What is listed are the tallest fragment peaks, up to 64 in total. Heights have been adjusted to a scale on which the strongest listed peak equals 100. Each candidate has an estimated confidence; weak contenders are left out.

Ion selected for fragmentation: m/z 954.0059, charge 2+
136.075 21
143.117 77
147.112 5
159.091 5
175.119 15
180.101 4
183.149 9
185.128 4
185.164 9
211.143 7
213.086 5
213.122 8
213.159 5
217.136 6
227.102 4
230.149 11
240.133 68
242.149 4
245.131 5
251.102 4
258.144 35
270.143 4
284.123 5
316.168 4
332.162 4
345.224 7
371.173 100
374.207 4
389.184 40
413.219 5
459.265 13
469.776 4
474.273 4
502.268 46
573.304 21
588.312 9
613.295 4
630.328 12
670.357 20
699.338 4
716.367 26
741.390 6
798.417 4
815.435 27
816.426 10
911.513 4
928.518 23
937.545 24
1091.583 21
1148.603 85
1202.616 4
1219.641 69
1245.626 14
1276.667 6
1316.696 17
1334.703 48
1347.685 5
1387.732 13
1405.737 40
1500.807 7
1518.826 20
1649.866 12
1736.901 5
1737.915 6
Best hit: (+57.02)-ISM(+15.99)LAVAGYLVQENGIR
Probability: 70%
Assignments:
136.075 Y immonium
143.117 a1
175.119 y1
185.128 internal-LA
185.164 internal-LV-CO
213.159 internal-LV
230.149 a2
240.133 b2-H2O
242.149 internal-AVA
258.144 b2
332.162 internal-M(+15.99)LA
345.224 y3
459.265 y4
588.312 y5
670.357 b6-H2O
699.338 y6-NH3
716.367 y6
741.390 b7-H2O
798.417 b8-H2O
815.435 y7
816.426 b8
928.518 y8
1091.583 y9
1148.603 y10
1202.616 y11-NH3
1219.641 y11
1649.866 y15
1736.901 y16
1737.915 y16 iso1

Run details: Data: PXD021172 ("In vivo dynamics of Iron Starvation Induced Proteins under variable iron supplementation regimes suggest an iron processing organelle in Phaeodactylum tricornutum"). Sample species: Phaeodactylum tricornutum. The sample: material: cells. Proteolysis was carried out with trypsin. Measured on Q Exactive Plus.